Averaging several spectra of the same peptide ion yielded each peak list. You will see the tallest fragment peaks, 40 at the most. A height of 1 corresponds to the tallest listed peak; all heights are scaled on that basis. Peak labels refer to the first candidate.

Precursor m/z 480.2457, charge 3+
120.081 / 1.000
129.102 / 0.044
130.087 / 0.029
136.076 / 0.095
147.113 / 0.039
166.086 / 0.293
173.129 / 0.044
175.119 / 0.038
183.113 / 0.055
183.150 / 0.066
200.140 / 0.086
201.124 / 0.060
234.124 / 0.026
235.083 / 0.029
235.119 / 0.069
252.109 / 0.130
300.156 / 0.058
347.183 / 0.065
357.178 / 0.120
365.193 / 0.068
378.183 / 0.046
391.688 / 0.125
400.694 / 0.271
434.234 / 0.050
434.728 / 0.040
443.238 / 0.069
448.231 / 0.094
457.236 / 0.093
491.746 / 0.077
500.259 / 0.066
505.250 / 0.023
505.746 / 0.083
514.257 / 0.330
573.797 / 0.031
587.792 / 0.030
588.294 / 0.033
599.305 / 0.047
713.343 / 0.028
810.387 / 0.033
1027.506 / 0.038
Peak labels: 166.09: y1 +F, 252.11: b2 +HN, 365.19: b3 +L, 599.31: b5 +PH, 300.16: b5^2, 713.34: b6 +N, 357.18: b6^2, 400.69: b7^2 +S, 457.24: b8^2 +L, 1027.51: b9 +N, 514.26: b9^2, 587.79: b10^2 +F, 235.08: b2-NH3, 347.18: b3-H2O, 391.69: b7-H2O^2, 448.23: b8-H2O^2, 505.25: b9-H2O^2, 505.75: b9-NH3^2, 173.13: internal-SL-CO, 183.11: internal-SL-H2O, 201.12: internal-SL, 235.12: internal-PH, 120.08: immonium F, 588.29: b10^2 M+1
ID: HNLPHNSLNFVF (prob. 99%)
Calculated mass: 1437.7153 Da
Bonds covered: 9 of 11

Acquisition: The material is from Escherichia coli. Fragmentation = HCD.